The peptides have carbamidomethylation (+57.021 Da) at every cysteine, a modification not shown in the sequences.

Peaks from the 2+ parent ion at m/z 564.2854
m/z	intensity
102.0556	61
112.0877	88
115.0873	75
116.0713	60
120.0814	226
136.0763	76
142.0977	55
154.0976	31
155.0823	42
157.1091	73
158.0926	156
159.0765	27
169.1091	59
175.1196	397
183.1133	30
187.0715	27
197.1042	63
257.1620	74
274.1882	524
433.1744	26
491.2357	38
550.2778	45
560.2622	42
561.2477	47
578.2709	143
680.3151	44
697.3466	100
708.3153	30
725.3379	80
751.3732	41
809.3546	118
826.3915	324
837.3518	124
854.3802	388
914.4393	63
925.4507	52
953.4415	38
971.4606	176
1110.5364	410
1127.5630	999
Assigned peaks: 175.1196: y1 +R, 274.1882: y2 +V, 751.3732: y6, 914.4393: y7 +Y, 971.4606: y8 +G, 491.2357: b4, 578.2709: b5 +S, 725.3379: b6 +F, 854.3802: b7 +E, 953.4415: b8 +V, 157.1091: y1-H2O, 158.0926: y1-NH3, 257.1620: y2-NH3, 197.1042: b2-NH3, 560.2622: b5-H2O, 561.2477: b5-NH3, 708.3153: b6-NH3, 837.3518: b7-NH3, 550.2778: a5, 697.3466: a6, 826.3915: a7, 925.4507: a8, 1127.5630: p, 102.0556: imm E, 112.0877: imm R-NH3, 120.0814: imm F, 136.0763: imm Y
Peptide matches: {"RGYNSFEVR": "high, 99%"}
Mods: none
Error: +3.8 ppm
Explained intensity: 82%
Source protein: Flagellar filament outer layer protein FlaA (HMPREF9195_00015, A0AA87NS52)
Order not shown by the fragments: none

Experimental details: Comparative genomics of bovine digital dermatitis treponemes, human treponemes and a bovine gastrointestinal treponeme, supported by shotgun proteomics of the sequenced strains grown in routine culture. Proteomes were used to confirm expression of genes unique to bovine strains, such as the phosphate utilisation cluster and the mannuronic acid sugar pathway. Recorded for this sample: organism: Treponema sp. T19; material: cell pellet. Proteins were proteolysed with trypsin. The peptides were measured on Q Exactive.